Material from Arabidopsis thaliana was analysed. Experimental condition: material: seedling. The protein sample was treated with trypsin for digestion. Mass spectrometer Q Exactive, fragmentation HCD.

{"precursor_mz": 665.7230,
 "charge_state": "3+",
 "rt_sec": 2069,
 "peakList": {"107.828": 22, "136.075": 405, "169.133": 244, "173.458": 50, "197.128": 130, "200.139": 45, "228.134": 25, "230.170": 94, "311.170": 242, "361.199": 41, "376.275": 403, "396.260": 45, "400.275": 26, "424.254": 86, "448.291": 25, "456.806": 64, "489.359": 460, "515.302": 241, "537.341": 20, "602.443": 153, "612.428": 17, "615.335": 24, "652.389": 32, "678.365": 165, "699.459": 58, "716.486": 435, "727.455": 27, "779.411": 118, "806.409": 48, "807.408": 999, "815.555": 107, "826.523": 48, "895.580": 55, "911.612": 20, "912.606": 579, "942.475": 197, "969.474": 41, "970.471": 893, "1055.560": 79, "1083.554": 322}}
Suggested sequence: [TMT6plex]-GLDYEYIPVNLLK[TMT6plex]
How sure: low
Alternatives: [TMT6plex]-GIDYEYIPVNLLK[TMT6plex] (low)
I/L variants: identical fragment masses.
Precursor neutral mass: 1994.147 Da
Fragment assignments for the leading candidate: 376.275 [y1+]; 489.359 [y2+]; 602.443 [y3+]; 716.486 [y4+]; 815.555 [y5+]; 912.606 [y6+]; 456.806 [y6++]; 400.275 [b2+]; 515.302 [b3+]; 678.365 [b4+]; 807.408 [b5+]; 970.471 [b6+]; 1083.554 [b7+]; 699.459 [y4-NH3+]; 895.580 [y6-NH3+]; 448.291 [y6-NH3++]; 779.411 [a5+]; 942.475 [a6+]; 1055.560 [a7+]; 169.133 [internal PV-CO]; 197.128 [internal PV]; 200.139 [internal NL-CO]; 228.134 [internal NL]; 311.170 [internal PVN]; 424.254 [internal IPVN]; 537.341 [internal PVNLL]; 136.075 [imm. Y]; 230.170 [cleaved tag]